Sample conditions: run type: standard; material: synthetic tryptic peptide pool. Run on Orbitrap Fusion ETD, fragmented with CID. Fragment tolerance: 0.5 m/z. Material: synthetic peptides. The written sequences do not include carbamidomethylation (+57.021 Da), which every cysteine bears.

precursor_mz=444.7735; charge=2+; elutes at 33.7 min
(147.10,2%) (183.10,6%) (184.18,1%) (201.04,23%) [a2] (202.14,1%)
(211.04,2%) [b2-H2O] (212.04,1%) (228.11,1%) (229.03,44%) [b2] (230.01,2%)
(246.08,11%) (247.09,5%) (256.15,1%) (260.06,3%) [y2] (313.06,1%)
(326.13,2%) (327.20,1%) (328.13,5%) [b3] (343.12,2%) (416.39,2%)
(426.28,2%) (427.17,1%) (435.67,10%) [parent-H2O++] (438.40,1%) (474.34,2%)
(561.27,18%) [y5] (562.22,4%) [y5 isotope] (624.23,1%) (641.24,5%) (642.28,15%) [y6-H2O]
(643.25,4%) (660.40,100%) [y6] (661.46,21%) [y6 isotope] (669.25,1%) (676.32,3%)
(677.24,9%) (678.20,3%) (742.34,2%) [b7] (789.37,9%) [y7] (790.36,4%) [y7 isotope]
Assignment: VEVSTLLK (near certain, 99%)
Backbone bonds with an ion: 5 of 7; Specificity: one end was not made by the enzyme